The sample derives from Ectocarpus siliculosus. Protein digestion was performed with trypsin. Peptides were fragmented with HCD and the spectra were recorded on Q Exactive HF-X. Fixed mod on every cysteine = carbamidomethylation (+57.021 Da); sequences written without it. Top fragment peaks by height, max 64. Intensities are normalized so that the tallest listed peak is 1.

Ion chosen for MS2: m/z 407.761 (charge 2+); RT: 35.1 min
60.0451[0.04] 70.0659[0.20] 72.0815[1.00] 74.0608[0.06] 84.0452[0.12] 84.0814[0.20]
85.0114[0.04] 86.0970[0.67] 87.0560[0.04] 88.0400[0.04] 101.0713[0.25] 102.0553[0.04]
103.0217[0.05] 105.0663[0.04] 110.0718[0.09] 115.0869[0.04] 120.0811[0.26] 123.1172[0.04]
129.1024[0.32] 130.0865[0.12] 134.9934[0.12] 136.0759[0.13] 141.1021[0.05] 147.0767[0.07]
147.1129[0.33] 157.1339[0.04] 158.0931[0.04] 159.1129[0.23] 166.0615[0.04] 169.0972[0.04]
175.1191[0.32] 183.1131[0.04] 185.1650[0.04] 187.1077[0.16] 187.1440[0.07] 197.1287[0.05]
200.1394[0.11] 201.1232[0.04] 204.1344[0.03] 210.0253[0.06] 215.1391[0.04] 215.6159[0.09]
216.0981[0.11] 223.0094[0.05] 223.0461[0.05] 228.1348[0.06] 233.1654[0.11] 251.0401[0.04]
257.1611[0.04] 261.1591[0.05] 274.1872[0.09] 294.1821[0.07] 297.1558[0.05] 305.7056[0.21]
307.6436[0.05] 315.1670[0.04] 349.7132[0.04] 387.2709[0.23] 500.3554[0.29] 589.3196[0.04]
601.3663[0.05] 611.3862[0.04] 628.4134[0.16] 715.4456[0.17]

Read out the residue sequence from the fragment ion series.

Neutral precursor mass: 813.507 Da, from m/z 407.761 at charge 2+.

With water plus a proton (19.018) as the starting point, the y ladder from the C-terminus reads:
y1 175.1191: +156.1013 = R
y2 274.1872: +99.0681 = V
y3 387.2709: +113.0837 = L/I
y4 500.3554: +113.0845 = L/I
y5 628.4134: +128.0580 = Q
y6 715.4456: +87.0322 = S
MH+ minus the last y ion: 99.07 = V

For the b series, read from the N-terminus and start from a proton (1.007):
b2 187.1077: +186.1004 = maybe S + V; order not shown
b3 315.1670: +128.0593 = Q

The matching peptide is VSQILVR; 813.507 Da is its calculated mass. Caveat: nothing in these steps tells L from I.

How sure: 99%
Ion assignments: {"72.0815": "imm V", "86.0970": "imm L/I", "175.1191": "y(1)", "500.3554": "y(4)", "101.0713": "imm Q", "159.1129": "a(2)", "387.2709": "y(3)", "715.4456": "y(6)", "187.1077": "b(2)", "628.4134": "y(5)", "84.0452": "imm Q-NH3", "216.0981": "internal SQ", "274.1872": "y(2)", "297.1558": "b(3)-H2O", "169.0972": "b(2)-H2O", "60.0451": "imm S", "315.1670": "b(3)", "611.3862": "y(5)-NH3", "158.0931": "y(1)-NH3", "349.7132": "y(6)-NH3++", "257.1611": "y(2)-NH3"}